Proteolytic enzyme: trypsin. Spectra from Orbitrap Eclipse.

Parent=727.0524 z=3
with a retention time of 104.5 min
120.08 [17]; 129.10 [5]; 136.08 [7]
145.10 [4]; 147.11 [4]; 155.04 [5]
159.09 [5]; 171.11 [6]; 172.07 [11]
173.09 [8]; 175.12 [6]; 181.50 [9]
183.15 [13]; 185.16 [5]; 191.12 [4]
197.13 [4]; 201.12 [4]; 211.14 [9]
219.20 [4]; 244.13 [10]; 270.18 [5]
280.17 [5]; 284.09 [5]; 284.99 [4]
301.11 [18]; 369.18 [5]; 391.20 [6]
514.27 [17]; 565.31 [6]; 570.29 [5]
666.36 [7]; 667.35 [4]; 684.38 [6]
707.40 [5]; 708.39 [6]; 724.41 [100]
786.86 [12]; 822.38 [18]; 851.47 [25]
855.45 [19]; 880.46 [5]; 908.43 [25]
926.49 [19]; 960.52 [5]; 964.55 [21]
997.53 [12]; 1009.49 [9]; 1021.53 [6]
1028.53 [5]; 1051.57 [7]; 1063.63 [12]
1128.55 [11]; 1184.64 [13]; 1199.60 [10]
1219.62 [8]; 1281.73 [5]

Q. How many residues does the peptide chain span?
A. 22 residues in total.

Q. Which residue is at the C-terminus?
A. R = arginine.

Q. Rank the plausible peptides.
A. GNELGVTPLVAMAAMPLPQGGR
Assignment confidence: 99%
Next best: n/a

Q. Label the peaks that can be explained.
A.
b2-17	155.04
int LG	171.11
b2	172.07
y1	175.12
int PL-28	183.15
int VT	201.12
int PL	211.14
int LGV	270.18
b3-17	284.09
b3	301.11
y5	514.27
b6	570.29
y7	724.41
y8	855.45
y9	926.49
y10	997.53
b11	1051.57
y11	1128.55
y12	1199.60
Probably mixed in: TAAFVLPMLTYVK, 2+, precursor 727.41. Ions: y1 147.11, b2 173.09, b3 244.13, b4 391.20, y7 851.47, y8 964.55, y9 1063.63, y11 1281.73